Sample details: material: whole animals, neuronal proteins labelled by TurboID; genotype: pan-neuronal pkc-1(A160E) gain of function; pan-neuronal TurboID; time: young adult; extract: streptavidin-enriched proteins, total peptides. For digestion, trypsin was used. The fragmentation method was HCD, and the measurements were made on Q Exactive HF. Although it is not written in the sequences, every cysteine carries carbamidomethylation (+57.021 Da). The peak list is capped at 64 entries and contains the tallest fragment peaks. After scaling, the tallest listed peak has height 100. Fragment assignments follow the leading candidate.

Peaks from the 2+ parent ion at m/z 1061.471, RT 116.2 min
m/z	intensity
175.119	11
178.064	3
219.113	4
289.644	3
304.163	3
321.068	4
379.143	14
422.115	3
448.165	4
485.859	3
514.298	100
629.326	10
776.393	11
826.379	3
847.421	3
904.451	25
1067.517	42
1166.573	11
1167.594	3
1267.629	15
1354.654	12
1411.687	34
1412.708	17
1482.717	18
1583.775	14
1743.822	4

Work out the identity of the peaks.
175.119	y1 +R
304.163	y2 +E
514.298	y4 +PL
629.326	y5 +D
776.393	y6 +F
847.421	y7 +A
904.451	y8 +G
1067.517	y9 +Y
1166.573	y10 +V
1267.629	y11 +T
1354.654	y12 +S
1411.687	y13 +G
1482.717	y14 +A
1583.775	y15 +T
1743.822	y16 +C
219.113	b2 +FA
379.143	b3 +C
321.068	CC internal
422.115	CCT internal

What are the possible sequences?
1) FACCTAGSTVYGAFDPLER [near certain, 99%]

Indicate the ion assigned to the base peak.
The ion observed at m/z 514.298 is y4. It represents the last 4 residues (PLER), charge 1+.

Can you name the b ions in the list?
b2 and b3.

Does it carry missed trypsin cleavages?
None.